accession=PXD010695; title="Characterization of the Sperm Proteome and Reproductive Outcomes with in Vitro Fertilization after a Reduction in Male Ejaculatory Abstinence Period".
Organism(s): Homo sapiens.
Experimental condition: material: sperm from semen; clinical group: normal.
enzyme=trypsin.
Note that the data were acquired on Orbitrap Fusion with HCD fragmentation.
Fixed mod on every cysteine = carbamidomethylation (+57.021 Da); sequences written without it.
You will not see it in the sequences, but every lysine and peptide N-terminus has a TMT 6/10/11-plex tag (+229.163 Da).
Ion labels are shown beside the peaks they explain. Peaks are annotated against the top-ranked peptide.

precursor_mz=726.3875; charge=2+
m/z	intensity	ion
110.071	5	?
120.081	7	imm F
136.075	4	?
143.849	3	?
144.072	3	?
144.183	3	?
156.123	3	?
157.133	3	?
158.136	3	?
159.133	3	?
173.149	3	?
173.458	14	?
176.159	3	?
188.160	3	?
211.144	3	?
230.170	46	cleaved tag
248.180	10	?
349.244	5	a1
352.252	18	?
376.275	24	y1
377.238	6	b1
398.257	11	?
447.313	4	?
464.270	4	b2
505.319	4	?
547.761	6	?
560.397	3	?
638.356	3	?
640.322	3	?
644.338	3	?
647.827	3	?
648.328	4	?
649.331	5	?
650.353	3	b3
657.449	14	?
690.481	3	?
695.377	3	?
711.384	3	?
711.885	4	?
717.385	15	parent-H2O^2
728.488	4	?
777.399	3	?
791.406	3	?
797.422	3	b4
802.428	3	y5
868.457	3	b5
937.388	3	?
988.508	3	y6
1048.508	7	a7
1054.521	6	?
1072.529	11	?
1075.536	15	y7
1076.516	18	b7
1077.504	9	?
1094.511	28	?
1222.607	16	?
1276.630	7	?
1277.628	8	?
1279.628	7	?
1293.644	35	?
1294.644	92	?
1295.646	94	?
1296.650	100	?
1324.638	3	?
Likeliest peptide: FSWFAGEK, carrying a sodium ion in place of a proton (+21.982 Da) at an undetermined site 40%